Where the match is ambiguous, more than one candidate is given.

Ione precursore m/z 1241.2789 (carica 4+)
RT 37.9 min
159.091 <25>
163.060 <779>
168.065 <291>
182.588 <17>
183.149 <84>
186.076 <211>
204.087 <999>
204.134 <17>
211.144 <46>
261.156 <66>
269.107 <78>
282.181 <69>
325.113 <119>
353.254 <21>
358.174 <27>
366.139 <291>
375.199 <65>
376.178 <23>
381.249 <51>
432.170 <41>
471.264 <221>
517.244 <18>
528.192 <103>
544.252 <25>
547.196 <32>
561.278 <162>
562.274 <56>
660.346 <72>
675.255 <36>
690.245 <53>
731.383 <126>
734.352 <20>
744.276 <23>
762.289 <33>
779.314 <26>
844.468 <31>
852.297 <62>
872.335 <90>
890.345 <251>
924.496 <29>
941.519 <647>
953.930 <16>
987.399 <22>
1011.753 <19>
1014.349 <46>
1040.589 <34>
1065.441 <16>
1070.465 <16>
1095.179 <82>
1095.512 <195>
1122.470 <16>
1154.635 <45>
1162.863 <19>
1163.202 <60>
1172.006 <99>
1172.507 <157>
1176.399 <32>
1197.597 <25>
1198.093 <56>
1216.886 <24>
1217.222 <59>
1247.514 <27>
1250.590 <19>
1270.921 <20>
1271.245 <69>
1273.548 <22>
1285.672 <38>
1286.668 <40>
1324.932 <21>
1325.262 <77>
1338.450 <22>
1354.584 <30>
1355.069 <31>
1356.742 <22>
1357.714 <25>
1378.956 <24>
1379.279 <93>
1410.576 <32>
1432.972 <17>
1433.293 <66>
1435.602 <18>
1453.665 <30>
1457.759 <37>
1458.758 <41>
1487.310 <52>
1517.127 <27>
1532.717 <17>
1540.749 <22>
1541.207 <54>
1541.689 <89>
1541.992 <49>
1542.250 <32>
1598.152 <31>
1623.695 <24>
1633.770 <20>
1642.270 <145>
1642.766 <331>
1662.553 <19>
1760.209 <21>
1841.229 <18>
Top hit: MHYDQSQPPYYNVTAMNVPIAVWNGGK plus an N-glycan near 1882 Da; its composition is open
Conf.: high
Peaks accounted for: 159.091 [imm W], 168.065 [HexNAc-2H2O oxonium], 183.149 [int. PI-28], 186.076 [HexNAc-H2O oxonium], 204.087 [HexNAc oxonium], 204.134 [y2], 211.144 [int. PI], 261.156 [y3], 269.107 [b2], 282.181 [int. PIA], 358.174 [y4-17], 366.139 [HexHexNAc oxonium], 375.199 [y4], 381.249 [int. VPIA], 432.170 [b3], 471.264 [y9^2], 528.192 [Hex2HexNAc oxonium], 544.252 [y5-17], 547.196 [b4], 561.278 [y5], 660.346 [y6], 675.255 [b5], 731.383 [y7], 734.352 [int. PPYYNV], 744.276 [b6-18], 762.289 [b6], 844.468 [y8], 872.335 [b7-18], 890.345 [b7], 924.496 [y9-17], 941.519 [y9], 987.399 [b8], 1040.589 [y10], 1070.465 [b18^2], 1095.179 [Y1^3], 1095.512 [Y1^3 iso1], 1154.635 [y11], 1162.863 [Y2^3], 1163.202 [Y2^3 iso1], 1216.886 [Y3^3], 1217.222 [Y3^3 iso1], 1247.514 [b10], 1285.672 [y12], 1286.668 [y12 iso1], 1324.932 [Y5^3], 1325.262 [Y5^3 iso1], 1410.576 [b11], 1457.759 [y14], 1458.758 [y14 iso1], 1623.695 [b13], 1642.270 [Y1^2], 1642.766 [Y1^2 iso1]

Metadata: Protease: trypsin. Fragmentation mode: HCD.